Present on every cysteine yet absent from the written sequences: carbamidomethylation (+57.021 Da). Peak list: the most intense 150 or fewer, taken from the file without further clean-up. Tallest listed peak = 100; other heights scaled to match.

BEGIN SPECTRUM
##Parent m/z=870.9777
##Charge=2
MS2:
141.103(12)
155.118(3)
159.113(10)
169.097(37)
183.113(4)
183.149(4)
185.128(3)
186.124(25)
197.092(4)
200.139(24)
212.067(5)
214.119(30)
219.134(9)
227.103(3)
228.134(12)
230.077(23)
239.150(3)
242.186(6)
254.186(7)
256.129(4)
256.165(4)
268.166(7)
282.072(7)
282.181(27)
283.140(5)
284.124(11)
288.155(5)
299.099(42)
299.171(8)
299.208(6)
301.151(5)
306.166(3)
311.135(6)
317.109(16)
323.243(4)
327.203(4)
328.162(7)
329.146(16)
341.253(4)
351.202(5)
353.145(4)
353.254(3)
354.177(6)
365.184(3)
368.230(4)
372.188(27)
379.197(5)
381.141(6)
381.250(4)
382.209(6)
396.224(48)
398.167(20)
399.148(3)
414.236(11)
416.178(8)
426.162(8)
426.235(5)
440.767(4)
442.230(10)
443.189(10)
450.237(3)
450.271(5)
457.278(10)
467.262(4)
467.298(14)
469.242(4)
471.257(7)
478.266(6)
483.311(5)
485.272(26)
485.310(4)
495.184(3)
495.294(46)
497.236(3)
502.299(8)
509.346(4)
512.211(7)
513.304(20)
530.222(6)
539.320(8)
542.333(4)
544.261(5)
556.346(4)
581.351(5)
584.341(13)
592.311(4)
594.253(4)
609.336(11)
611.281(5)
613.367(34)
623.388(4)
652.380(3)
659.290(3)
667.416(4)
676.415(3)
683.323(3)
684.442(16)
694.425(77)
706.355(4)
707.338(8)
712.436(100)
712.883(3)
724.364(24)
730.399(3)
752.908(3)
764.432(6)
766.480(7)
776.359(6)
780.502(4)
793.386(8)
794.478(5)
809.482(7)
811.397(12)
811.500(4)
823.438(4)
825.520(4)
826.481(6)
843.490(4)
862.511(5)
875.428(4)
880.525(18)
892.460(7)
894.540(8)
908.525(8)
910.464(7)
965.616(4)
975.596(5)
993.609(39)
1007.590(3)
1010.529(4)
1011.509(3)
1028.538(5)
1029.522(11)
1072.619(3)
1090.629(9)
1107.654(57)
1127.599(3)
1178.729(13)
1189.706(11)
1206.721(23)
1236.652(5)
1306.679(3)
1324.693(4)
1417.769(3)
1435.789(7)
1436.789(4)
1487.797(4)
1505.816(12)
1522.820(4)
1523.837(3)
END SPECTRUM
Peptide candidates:
#1 AKGDLKVPAINVNDSVT, probability 0.99
PTMs: none; Calculated monoisotopic mass: 1739.9418 Da; Precursor error: -0.5 ppm; Share of listed intensity explained: 55%; Cleavages seen: 12 of 16; Protein match: Adenosylhomocysteinase (ahcy-1, P27604); Observed mass: 1739.941 Da; Order not shown by the fragments: A1-K2, G3-D4, N13-D14, V16-T17
Annotation:
b2-NH3: 183.113
b2: 200.139
y2: 219.134
b3-H2O: 239.150
int(VPA): 268.166
int(PAI): 282.181
y3-H2O: 288.155
int(NDS-H2O): 299.099
int(AIN): 299.171
int(KGD): 301.151
y3: 306.166
int(NDS): 317.109
int(INV): 327.203
int(NVN): 328.162
int(VND): 329.146
int(LKV): 341.253
b4-H2O: 354.177
b4: 372.188
int(VPAI): 381.250
int(PAIN): 396.224
int(KGDL): 414.236
int(VNDS): 416.178
b9++: 440.767
int(NVND): 443.189
a5: 457.278
b5-H2O: 467.262
b5: 485.272
int(PAINV): 495.294
int(PAINVN): 609.336
b6: 613.367
a7: 684.442
b7-H2O: 694.425
b7: 712.436
b15-H2O++: 752.908
b8: 809.482
b9-H2O: 862.511
b9: 880.525
a10: 965.616
b10-H2O: 975.596
b10: 993.609
y10-H2O: 1011.509
y10: 1029.522
b11-NH3: 1090.629
b11: 1107.654
a12: 1178.729
b12: 1206.721
b14-H2O: 1417.769
b14: 1435.789
b14 isotope: 1436.789
b15: 1522.820

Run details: Sample source (organism): Caenorhabditis elegans. Experimental condition: strain: syp-4::ha(ie29); gfp::cosa-1(meIs8); genotype: HA-tagged SYP-4, GFP-tagged COSA-1; material: meiotic nuclei from germline; time: young adult (48 hours after L1); medium: peptone-enriched nematode growth medium with E. coli OP50; treatment: bait: anti-HA antibody (SYP-4::HA); extract: anti-HA immunoprecipitation, in-gel digestion. The proteins underwent chymotrypsin digestion.